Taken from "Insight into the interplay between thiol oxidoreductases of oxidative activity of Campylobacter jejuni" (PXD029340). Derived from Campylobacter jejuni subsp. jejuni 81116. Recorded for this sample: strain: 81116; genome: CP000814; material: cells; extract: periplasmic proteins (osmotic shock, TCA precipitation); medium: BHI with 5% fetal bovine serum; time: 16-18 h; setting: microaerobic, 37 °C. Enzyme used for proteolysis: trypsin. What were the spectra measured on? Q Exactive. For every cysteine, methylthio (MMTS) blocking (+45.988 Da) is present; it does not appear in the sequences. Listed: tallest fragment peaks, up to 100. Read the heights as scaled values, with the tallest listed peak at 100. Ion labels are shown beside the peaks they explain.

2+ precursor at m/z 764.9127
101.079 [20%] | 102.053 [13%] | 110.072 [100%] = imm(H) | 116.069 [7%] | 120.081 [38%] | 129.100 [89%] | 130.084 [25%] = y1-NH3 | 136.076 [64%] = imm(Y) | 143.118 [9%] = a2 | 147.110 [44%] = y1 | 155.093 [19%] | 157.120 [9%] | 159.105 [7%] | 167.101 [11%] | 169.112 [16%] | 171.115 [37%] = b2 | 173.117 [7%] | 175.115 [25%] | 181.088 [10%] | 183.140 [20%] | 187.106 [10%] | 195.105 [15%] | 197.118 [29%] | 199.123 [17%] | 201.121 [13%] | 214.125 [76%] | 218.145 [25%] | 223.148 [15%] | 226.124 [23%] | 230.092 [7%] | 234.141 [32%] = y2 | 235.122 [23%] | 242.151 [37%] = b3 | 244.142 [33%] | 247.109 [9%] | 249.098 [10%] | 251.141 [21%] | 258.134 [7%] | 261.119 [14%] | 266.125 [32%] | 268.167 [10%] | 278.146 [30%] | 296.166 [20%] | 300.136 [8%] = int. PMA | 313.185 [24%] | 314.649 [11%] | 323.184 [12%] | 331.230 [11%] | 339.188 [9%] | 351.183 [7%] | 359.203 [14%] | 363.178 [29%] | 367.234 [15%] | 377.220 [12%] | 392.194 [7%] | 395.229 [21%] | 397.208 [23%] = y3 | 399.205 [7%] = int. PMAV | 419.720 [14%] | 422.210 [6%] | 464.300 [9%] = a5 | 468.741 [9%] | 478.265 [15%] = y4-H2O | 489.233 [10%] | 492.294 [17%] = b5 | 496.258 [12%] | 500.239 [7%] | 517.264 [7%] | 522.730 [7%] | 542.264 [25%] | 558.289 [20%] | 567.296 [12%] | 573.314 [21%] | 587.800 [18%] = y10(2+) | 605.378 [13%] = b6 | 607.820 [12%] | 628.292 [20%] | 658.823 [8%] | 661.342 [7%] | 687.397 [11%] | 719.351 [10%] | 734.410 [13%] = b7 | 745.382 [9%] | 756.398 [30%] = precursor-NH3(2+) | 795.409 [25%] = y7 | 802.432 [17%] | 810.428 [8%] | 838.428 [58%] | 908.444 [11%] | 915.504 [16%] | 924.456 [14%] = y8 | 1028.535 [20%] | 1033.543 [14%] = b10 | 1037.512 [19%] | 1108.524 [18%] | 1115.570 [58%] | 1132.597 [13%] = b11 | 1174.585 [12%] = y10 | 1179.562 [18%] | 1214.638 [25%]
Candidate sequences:
1. VAAIHIEPMAVYSK	almost certain
Calculated monoisotopic mass: 1527.8119 Da; Error: -0.7 ppm; Backbone bonds with an ion: 10 of 13; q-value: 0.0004; Neutral mass: 1527.811 Da; Order taken from the database: V1-A2, P8-A10
Probably mixed in: VNVVSGGPIETDALR (2+), giving b3 313.185, y10 1028.535, y11 1115.570, y12 1214.638